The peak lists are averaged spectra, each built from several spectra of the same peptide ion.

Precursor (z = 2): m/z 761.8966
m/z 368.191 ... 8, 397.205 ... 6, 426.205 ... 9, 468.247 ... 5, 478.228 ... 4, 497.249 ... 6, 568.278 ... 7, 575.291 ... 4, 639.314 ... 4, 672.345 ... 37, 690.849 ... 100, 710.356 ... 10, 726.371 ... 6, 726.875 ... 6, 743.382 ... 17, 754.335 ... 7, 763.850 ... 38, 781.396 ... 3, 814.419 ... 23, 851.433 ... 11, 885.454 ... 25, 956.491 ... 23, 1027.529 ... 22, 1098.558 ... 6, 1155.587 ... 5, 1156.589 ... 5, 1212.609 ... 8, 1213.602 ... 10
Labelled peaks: 690.849 [y16^2], 672.345 [y6], 885.454 [y9], 956.491 [y10], 814.419 [y8], 1027.529 [y11], 743.382 [y7], 851.433 [b12], 1213.602 [y14 13C], 368.191 [b5], 1212.609 [y14], 726.875 [y17^2 13C], 397.205 [int. PAVE], 1098.558 [y12], 726.371 [y17^2], 1156.589 [y13 13C], 1155.587 [y13], 575.291 [y5], 478.228 [b7-H2O]
Shortlist:
1) AAPAGGAAAAAAPAVEEK (near certain, 99%)
Modifications: none | Chemical formula: C65H107N19O23 | Intensity explained: 78% | Backbone bonds with an ion: 12 of 17 | Protein: Large ribosomal subunit protein P1 (RPP1A, P52855) | Order not shown by the fragments: P3-A4, A14-K18

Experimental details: Source species: Zea mays. Ion dissociation was performed by CID.